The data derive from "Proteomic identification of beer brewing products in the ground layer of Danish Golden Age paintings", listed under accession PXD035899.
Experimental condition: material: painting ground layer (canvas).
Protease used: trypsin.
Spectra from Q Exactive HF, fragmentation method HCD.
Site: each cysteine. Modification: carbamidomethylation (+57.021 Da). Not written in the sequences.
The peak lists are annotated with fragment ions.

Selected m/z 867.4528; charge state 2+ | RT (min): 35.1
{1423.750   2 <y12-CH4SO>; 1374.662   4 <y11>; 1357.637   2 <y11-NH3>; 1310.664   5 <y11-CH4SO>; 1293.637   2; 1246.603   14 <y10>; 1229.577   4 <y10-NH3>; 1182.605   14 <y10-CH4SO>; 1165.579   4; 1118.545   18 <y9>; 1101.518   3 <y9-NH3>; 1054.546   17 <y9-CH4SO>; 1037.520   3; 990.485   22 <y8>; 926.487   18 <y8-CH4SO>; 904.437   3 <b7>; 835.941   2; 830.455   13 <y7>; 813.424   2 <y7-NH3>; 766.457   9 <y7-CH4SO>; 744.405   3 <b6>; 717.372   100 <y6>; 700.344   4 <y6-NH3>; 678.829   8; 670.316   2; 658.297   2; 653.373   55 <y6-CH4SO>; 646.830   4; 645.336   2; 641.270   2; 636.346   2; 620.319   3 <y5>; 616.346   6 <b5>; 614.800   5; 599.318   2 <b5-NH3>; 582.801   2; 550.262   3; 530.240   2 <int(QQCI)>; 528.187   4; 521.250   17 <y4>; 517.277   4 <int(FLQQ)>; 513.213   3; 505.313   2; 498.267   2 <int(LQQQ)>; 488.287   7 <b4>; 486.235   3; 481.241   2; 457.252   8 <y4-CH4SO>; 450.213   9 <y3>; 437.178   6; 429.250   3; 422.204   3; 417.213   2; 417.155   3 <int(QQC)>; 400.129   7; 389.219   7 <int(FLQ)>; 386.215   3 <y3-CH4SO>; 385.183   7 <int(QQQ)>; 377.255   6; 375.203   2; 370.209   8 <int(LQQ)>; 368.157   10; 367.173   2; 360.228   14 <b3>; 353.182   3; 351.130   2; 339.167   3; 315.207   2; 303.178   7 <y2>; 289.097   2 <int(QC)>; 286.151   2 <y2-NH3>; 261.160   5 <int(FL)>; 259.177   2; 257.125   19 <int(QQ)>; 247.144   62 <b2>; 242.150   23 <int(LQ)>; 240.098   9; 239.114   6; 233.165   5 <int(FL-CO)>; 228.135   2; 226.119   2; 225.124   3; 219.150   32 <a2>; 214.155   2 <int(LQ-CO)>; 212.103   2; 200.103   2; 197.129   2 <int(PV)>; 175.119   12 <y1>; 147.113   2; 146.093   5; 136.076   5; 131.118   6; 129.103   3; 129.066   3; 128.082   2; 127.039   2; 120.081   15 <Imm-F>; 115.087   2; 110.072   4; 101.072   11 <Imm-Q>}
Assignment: VFLQQQCIPVAM[+15.9949]QR
Match confidence: 99%
Mods: oxidation on M12
Formula: C75H124N22O21S2
Monoisotopic mass: 1732.8753 Da
Precursor mass error: +9.1 ppm
Explained intensity: 79%
Bonds covered: 12 of 13